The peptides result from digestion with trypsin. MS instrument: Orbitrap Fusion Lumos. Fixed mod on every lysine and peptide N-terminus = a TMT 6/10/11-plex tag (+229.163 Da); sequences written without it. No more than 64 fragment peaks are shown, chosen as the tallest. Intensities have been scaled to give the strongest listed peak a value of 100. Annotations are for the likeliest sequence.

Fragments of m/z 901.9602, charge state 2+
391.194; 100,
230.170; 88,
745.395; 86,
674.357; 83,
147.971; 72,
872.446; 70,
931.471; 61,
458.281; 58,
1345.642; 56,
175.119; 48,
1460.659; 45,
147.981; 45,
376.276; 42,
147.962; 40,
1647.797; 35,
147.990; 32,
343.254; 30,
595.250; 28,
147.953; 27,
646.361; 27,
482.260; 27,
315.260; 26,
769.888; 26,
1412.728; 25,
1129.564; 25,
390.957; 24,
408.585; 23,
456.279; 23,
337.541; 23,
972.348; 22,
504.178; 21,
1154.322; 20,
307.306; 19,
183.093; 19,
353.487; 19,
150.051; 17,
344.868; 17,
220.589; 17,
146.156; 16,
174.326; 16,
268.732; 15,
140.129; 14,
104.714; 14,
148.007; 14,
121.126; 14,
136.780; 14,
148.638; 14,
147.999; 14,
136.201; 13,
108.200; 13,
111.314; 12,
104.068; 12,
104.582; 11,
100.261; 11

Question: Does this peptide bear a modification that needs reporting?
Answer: No modification to report.

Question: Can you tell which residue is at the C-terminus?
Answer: Arginine, written R.

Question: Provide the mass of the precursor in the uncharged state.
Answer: Computed: 1801.906 Da. Method: (m/z − 1.00728) × 2.

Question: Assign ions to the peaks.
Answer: 175.119 = y1 +R; 391.194 = y3 +SE; 872.446 = y8; 1129.564 = y10 +AW; 1345.642 = y12 +SE; 1460.659 = y13 +D; 343.254 = b1 +L; 458.281 = b2 +D; 674.357 = b4 +SE; 745.395 = b5 +A; 931.471 = b6 +W; 1412.728 = b11; 315.260 = a1; 646.361 = a4; 482.260 = int(PGVLD); 230.170 = tag ion

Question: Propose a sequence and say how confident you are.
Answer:
- LDSEAWPGVLDSER - 99%

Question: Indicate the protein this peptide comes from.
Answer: WW and C2 domain containing 1 (WWC1, A0A8C0PVF5), residues 325 to 338; it is shared, with other genes numbering 4.

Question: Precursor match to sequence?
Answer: Calc. m/z 901.9597, error +0.5 ppm.

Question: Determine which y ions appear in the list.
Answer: y1, y3, y8, y10, y12 and y13.